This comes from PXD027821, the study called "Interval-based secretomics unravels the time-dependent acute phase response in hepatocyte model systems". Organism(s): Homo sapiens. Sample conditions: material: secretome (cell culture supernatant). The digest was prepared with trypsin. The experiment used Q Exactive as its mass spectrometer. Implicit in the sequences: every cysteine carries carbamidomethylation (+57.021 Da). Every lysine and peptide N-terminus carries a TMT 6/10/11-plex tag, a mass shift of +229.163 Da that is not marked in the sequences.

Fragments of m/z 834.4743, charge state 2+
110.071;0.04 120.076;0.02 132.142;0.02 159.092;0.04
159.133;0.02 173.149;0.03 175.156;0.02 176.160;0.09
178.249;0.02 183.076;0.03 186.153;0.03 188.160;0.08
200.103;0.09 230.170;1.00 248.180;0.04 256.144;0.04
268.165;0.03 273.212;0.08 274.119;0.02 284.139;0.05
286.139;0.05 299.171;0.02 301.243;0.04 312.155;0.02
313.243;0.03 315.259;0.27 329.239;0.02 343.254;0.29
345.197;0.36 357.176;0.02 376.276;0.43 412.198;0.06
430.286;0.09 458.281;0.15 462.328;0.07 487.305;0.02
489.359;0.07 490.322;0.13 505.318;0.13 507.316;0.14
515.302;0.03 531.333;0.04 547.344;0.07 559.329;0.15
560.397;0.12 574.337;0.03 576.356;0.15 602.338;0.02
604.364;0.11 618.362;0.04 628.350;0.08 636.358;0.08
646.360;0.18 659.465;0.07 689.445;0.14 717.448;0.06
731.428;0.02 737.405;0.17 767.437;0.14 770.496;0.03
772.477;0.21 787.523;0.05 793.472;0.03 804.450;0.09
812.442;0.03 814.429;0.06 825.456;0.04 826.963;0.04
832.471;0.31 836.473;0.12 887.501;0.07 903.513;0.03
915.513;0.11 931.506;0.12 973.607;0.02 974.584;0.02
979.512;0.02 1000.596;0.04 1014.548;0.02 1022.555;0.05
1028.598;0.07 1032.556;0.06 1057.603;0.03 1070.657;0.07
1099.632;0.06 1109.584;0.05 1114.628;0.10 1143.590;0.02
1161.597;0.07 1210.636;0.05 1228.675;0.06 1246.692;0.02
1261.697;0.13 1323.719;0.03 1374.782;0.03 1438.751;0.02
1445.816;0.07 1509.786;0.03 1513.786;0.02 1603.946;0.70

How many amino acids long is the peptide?
Number of residues: 11.

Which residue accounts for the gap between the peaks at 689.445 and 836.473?
The gap amounts to 147.028; the matching residue is methionine (M) with oxidation at residue mass 147.035.

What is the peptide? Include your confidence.
IFGGLDM[+15.9949]LAEK
Match probability: 0.99

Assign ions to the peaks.
y1 376.276, y2 505.318, y3 576.356, y4 689.445, y5 836.473, b1 343.254, b2 490.322, b3 547.344, b4 604.364, b5 717.448, b6 832.471, b7 979.512, y2-H2O 487.305, y3-NH3 559.329, y5-CH4SO 772.477, y6-CH4SO 887.501, y8-CH4SO 1057.603, y9-CH4SO 1114.628, y9-NH3 1161.597, y10-CH4SO 1261.697, b7-CH4SO 915.513, b8-CH4SO 1028.598, b9-CH4SO 1099.632, b10-CH4SO 1228.675, a1 315.259, a2 462.328, int(GLD) 286.139, tag ion 230.170